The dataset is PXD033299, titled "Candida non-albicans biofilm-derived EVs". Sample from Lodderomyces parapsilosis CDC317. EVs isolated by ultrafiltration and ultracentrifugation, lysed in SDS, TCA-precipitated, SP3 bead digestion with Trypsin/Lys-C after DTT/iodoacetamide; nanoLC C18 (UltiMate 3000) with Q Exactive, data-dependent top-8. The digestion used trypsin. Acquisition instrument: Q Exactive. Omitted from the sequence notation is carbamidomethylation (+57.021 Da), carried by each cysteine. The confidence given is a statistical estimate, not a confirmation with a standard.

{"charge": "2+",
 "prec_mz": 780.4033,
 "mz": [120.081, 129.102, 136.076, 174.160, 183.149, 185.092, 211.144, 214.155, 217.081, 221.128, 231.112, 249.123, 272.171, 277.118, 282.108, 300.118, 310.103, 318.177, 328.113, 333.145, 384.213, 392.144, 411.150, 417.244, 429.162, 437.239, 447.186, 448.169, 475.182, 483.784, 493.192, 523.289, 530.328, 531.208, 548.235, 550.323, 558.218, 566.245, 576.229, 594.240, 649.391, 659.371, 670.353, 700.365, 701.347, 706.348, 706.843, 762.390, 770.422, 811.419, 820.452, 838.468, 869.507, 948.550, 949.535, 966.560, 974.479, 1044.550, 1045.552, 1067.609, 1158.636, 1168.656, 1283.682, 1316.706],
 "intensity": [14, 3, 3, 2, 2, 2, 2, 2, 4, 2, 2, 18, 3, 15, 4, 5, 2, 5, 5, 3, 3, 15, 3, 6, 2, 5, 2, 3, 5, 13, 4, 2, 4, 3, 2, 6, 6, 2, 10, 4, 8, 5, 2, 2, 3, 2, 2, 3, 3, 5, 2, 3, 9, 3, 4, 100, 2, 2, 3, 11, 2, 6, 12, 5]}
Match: FEDTTPPIEIVGNK
Reliability: near certain
Mods: none; Monoisotopic mass: 1558.7879 Da; Matched intensity: 75%; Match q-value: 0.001; Organism: Candida parapsilosis; Residues the ladder does not order: F1-E2, P7-I8, G12-K14
Peak annotations:
imm(F) 120.081
y1-H2O 129.102
int PI-CO 183.149
int PI 211.144
int DT 217.081
a2 249.123
b2 277.118
y3 318.177
b3 392.144
y4 417.244
int PPIE 437.239
b4-H2O 475.182
y9++ 483.784
b4 493.192
y5 530.328
int PPIEI 550.323
a5 566.245
b5-H2O 576.229
b5 594.240
int PPIEIV 649.391
y6 659.371
y8 869.507
y9-H2O 948.550
y9-NH3 949.535
y9 966.560
y10 1067.609
y11 1168.656
y12 1283.682